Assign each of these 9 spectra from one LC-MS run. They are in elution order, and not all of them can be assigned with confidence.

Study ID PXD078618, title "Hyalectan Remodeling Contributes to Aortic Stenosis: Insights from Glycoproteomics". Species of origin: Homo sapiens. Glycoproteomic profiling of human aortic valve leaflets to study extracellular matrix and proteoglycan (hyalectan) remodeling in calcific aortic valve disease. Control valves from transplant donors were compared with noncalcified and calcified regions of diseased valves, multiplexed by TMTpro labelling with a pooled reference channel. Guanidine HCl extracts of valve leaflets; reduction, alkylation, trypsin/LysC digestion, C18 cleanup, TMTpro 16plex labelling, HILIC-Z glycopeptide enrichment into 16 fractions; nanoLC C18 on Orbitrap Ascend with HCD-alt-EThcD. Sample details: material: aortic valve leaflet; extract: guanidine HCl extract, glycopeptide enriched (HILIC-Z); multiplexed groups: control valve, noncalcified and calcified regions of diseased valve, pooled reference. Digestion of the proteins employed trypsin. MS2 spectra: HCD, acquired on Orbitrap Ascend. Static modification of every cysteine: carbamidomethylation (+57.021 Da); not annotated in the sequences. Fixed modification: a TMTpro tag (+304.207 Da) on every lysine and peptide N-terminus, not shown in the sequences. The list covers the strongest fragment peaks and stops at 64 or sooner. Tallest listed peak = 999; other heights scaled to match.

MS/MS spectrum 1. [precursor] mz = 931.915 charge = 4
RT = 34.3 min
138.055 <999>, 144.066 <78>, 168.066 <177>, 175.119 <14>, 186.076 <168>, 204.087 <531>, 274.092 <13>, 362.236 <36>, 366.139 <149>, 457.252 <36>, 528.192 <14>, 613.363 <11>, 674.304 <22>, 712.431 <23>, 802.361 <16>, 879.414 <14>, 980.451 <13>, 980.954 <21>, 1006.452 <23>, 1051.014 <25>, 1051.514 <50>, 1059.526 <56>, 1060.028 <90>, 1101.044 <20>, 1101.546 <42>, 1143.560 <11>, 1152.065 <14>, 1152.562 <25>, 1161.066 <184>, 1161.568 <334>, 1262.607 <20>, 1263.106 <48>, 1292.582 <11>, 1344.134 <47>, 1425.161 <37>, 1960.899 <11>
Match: GPPGVNGTQGFQGCPGQR with an N-glycan of about 1607 Da, composition not settled
Match confidence: fairly high, 90%
Assigned peaks: ox HexNAc fragment 138.055, ox HexNAc 204.087, Y1++ M+1 1161.568, Y1++ 1161.066, ox HexNAc-2H2O 168.066, ox HexNAc-H2O 186.076, ox HexHexNAc 366.139, Y0++ M+1 1060.028, ox HexNAc fragment 144.066, Y0++ 1059.526, Y2++ M+1 1263.106, y4 457.252, b1 362.236, b5 712.431, y9 1006.452, y6 674.304, Y2++ 1262.607, y7 802.361, ox Hex2HexNAc 528.192, y1 175.119, b4 613.363, y12 1292.582

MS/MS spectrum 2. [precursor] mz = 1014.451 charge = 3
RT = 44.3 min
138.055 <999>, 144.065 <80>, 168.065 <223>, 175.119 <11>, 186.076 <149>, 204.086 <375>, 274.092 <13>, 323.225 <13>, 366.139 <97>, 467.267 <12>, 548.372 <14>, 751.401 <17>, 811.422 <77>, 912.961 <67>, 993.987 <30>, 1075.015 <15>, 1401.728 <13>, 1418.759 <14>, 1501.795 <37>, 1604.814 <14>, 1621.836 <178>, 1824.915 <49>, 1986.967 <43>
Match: no confident match

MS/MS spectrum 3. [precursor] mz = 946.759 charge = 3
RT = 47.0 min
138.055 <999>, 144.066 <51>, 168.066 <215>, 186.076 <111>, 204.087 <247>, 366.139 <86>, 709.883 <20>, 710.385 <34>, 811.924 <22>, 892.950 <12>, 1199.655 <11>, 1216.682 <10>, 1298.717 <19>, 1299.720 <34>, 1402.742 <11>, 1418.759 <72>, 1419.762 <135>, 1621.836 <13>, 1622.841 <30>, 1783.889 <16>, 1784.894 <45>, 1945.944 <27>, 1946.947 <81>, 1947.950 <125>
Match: no reliable match

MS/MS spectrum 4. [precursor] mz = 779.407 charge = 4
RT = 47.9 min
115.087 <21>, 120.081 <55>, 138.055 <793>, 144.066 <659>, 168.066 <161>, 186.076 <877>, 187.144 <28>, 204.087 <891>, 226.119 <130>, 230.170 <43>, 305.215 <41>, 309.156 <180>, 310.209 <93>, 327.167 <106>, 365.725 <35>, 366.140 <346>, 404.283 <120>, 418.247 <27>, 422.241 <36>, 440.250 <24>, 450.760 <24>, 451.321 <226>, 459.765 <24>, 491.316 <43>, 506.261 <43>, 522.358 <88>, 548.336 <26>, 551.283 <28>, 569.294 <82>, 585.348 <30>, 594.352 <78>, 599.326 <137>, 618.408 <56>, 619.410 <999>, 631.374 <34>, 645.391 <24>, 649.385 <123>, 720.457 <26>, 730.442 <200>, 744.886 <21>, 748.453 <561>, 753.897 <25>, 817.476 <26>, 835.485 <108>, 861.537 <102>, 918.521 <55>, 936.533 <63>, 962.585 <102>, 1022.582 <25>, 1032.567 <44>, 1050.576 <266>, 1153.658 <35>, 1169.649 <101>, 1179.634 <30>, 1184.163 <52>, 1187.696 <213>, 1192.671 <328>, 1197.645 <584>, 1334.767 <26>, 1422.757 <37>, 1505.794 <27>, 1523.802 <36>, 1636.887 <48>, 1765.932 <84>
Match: VSGTVSTNFPQTIEPAK with O-linked sugar of composition HexNAc2Hex2 (+730.264 Da) (unlocalised)
Match confidence: fairly high, 90%
Assigned peaks: y3 619.410, ox HexNAc 204.087, ox HexNAc-H2O 186.076, ox HexNAc fragment 138.055, ox HexNAc fragment 144.066, b9 1197.645, b5 748.453, ox HexHexNAc 366.140, Y0++ 1192.671, b8 1050.576, y1 451.321, y8 1187.696, b5-H2O 730.442, internal PQT-H2O 309.156, ox HexNAc-2H2O 168.066, internal PQ 226.119, b4 649.385, b1 404.283, b6 835.485, internal PQT 327.167, y5 861.537, y6 962.585, a9 1169.649, y3++ 310.209, y2 522.358, b14 1765.932, internal PQTIE 569.294, y8++ 594.352, b7 936.533, b7-H2O 918.521, imm. F 120.081, b13 1636.887, b8-H2O 1032.567, b2 491.316, intact tag 305.215, b11 1422.757, b12 1523.802, y4-H2O++ 365.725, b4-H2O 631.374, y8-H2O++ 585.348, b9-H2O 1179.634, b12-H2O 1505.794, b3 548.336, a5 720.457, y9 1334.767, b6-H2O 817.476, a8 1022.582, internal PQTI 440.250

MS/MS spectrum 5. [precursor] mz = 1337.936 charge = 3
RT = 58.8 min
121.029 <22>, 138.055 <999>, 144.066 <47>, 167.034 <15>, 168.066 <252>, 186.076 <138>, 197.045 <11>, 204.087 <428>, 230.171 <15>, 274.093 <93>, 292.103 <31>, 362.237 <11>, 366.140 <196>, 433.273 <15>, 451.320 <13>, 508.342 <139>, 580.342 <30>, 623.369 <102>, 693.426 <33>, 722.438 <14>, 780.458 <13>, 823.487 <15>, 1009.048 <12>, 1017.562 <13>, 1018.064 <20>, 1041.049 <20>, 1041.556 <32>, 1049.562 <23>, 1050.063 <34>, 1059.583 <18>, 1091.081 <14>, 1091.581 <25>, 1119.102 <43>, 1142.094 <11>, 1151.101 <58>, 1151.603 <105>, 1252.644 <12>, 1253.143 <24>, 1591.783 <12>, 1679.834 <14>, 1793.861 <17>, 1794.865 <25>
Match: GAFISN(+1913.68)FSM(+15.99)TVDGK
Match confidence: fairly high, 90%
Molecular formula: C154[13C]14H269N23[15N]4O81S
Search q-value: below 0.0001
Assigned peaks: ox HexNAc fragment 138.055, ox HexNAc 204.087, ox HexNAc-2H2O 168.066, ox HexHexNAc 366.140, y2 508.342, ox HexNAc-H2O 186.076, Y1++ M+1 1151.603, y3 623.369, ox NeuAc-H2O 274.093, Y1++ 1151.101, ox HexNAc fragment 144.066, Y0++ M+1 1050.063, b4 693.426, ox NeuAc 292.103, b3 580.342, Y2++ M+1 1253.143, Y0++ 1049.562, y5 823.487, b2 433.273, y4 722.438, y1 451.320, b5 780.458, Y2++ 1252.644, b1 362.237

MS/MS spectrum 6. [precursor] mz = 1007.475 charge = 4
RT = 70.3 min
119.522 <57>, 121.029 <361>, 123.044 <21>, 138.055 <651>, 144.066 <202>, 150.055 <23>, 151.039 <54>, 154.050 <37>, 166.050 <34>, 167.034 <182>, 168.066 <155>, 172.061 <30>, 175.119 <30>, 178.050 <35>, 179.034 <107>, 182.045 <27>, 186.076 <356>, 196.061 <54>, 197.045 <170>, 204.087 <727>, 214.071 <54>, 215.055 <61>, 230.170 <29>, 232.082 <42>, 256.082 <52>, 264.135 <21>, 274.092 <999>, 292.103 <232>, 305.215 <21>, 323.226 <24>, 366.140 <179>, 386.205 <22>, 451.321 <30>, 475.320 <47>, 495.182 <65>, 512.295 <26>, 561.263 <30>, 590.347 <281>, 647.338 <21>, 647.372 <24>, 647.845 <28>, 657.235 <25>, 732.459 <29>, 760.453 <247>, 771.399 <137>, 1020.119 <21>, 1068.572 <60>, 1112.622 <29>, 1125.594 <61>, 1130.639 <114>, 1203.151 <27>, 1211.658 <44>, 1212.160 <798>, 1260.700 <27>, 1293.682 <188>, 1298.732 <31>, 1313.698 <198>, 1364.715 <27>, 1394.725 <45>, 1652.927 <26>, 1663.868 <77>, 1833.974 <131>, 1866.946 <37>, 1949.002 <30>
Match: GLDGLPTTAPAGPSLPIQEER with O-linked sugar of composition HexNAc2Hex2NeuAc3 (+1603.551 Da); the site is not settled
Match confidence: fairly high, 90%
Assigned peaks: ox NeuAc-H2O 274.092, Y0++ 1212.160, ox HexNAc 204.087, ox HexNAc fragment 138.055, ox HexNAc-H2O 186.076, b3 590.347, b5 760.453, ox NeuAc 292.103, ox HexNAc fragment 144.066, Y1++ 1313.698, y12 1293.682, ox HexHexNAc 366.140, ox HexNAc-2H2O 168.066, y6 771.399, y18 1833.974, b9 1130.639, y16 1663.868, y10 1125.594, y9 1068.572, b2 475.320, b11 1298.732, y19 1949.002, y1 175.119, y4 561.263, b9-H2O 1112.622, a5 732.459, y12++ M+1 647.845, y13 1364.715, b15 1652.927, ox HexHexNAcNeuAc 657.235, b4 647.372, y6++ 386.205, y12++ 647.338, intact tag 305.215

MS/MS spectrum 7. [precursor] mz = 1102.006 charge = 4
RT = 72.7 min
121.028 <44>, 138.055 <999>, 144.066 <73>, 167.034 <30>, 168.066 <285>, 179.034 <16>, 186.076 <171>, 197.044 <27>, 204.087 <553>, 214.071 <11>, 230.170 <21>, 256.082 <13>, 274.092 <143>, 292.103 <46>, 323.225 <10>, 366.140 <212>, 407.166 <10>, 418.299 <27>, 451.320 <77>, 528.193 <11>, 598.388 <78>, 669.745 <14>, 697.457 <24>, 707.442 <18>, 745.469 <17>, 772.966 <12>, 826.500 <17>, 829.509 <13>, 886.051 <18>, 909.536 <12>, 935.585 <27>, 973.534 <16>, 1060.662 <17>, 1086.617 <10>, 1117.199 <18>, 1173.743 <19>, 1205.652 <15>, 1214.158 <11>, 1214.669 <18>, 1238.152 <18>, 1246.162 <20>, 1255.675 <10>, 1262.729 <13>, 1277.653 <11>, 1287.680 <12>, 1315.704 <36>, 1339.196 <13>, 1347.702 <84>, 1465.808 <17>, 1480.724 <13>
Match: LGACN(+1913.68)DTLQQLM(+15.99)EVFK
Match confidence: fairly high, 90%
Molecular formula: C169[13C]14H300N28[15N]4O86S2
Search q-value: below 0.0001
Assigned peaks: ox HexNAc fragment 138.055, ox HexNAc 204.087, ox HexNAc-2H2O 168.066, ox HexHexNAc 366.140, ox HexNAc-H2O 186.076, ox NeuAc-H2O 274.092, Y1++ 1347.702, y2 598.388, y1 451.320, ox HexNAc fragment 144.066, ox NeuAc 292.103, b1 418.299, y3 697.457, Y0++ 1246.162, y7 1214.669, y4 826.500, y5 973.534, y5-CH4SO 909.536, ox Hex2HexNAc 528.193, b9 1277.653, y6 1086.617

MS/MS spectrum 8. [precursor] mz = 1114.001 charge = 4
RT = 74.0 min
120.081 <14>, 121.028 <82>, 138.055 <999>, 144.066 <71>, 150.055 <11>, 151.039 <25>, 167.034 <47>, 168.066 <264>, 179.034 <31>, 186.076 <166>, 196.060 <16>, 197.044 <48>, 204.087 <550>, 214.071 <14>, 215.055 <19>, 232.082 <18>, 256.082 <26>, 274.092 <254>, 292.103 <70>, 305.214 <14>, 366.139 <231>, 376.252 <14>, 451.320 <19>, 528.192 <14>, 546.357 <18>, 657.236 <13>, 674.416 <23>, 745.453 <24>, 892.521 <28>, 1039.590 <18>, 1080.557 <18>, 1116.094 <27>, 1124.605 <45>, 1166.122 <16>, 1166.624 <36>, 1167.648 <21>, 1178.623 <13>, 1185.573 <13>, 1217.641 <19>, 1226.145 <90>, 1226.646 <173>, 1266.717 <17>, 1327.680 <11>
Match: AGLQAFFQVQECN(+2204.77)K
Match confidence: fairly high, 90%
Molecular formula: C172[13C]14H296N28[15N]4O89S
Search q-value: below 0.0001
Assigned peaks: ox HexNAc fragment 138.055, ox HexNAc 204.087, ox HexNAc-2H2O 168.066, ox NeuAc-H2O 274.092, ox HexHexNAc 366.139, Y1++ M+1 1226.646, ox HexNAc-H2O 186.076, Y1++ 1226.145, ox HexNAc fragment 144.066, ox NeuAc 292.103, Y0++ 1124.605, b6 892.521, b5 745.453, b4 674.416, b8 1167.648, y1 451.320, b3 546.357, b7 1039.590, b9 1266.717, b1 376.252, imm. F 120.081, intact tag 305.214, ox Hex2HexNAc 528.192, ox HexHexNAcNeuAc 657.236, Y2++ 1327.680

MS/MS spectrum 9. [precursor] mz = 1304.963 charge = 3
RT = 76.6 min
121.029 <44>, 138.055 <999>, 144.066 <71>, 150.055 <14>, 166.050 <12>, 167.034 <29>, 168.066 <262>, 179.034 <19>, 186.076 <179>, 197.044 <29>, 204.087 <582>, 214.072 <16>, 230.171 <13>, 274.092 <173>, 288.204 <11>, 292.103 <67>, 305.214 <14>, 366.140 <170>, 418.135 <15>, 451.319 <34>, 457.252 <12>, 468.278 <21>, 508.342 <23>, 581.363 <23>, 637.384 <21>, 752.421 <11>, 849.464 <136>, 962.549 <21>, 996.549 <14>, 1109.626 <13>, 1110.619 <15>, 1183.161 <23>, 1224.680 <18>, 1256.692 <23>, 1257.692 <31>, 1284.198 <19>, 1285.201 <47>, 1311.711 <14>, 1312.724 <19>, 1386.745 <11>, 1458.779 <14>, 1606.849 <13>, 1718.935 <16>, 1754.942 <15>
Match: no peptide assigned